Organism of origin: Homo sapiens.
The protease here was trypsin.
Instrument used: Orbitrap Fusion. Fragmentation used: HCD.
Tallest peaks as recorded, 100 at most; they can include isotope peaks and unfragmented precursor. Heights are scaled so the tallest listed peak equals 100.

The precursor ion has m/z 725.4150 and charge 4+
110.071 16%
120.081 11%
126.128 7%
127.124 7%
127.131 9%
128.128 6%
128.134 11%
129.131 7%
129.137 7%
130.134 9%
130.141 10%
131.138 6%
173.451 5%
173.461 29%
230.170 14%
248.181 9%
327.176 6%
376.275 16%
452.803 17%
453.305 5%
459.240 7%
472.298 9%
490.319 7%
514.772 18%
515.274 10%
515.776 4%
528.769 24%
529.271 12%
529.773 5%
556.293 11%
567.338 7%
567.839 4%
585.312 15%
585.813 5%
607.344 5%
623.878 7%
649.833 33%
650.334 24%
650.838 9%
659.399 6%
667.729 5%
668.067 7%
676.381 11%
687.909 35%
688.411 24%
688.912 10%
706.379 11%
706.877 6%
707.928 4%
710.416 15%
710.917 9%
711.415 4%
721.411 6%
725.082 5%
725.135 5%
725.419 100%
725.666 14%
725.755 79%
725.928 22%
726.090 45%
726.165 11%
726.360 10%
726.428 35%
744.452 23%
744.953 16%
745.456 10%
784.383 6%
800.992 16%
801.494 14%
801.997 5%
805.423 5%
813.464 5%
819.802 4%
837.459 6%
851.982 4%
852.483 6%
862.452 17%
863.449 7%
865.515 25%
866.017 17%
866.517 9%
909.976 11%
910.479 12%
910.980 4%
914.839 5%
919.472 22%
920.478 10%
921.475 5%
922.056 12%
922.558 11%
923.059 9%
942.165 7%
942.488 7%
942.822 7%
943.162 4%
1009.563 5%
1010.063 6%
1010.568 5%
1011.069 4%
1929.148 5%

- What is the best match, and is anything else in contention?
  [+229.1629]-LEGFAN[+0.9840]GHLEILGAINDGNK[+229.1629]K[+229.1629]
Confidence: near certain

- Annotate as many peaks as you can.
  687.91 -> y9++ | 649.83 -> b10++ | 865.52 -> y12++ | 528.77 -> b8++ | 650.33 -> b10++ M+1 | 688.41 -> y9++ M+1 | 744.45 -> y10++ | 919.47 -> b7 | 452.80 -> y4++ | 866.02 -> y12++ M+1 | 862.45 -> b6 | 376.28 -> y1 | 110.07 -> immonium H | 800.99 -> y11++ | 744.95 -> y10++ M+1 | 585.31 -> b9++ | 230.17 -> whole tag | 801.49 -> y11++ M+1 | 922.06 -> y13++ | 529.27 -> b8++ M+1 | 922.56 -> y13++ M+1 | 676.38 -> b4 | 706.38 -> b11++ | 128.13 -> reporter | 120.08 -> immonium F | 920.48 -> b7 M+1 | 745.46 -> y10++ M+2 | 688.91 -> y9++ M+2 | 130.14 -> reporter | 130.13 -> reporter | 127.13 -> reporter | 866.52 -> y12++ M+2 | 472.30 -> b2 | 650.84 -> b10++ M+2 | 923.06 -> y13++ M+2 | 129.14 -> reporter | 127.12 -> reporter | 129.13 -> reporter | 623.88 -> y7++ | 126.13 -> reporter | 567.34 -> y6++ | 863.45 -> b6 M+1 | 128.13 -> reporter | 706.88 -> b11++ M+1 | 659.40 -> y8++ | 131.14 -> reporter | 585.81 -> b9++ M+1 | 802.00 -> y11++ M+2 | 921.48 -> b7 M+2 | 453.31 -> y4++ M+1 | 529.77 -> b8++ M+2 | 567.84 -> y6++ M+1

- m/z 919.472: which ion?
  The signal at m/z 919.472 is annotated b7: the first 7 residues (LEGFANG), charge 1+.

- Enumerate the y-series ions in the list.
  y1, y4, y6, y7, y8, y9, y10, y11, y12 and y13.

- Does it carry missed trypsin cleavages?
  1 in total, after K20.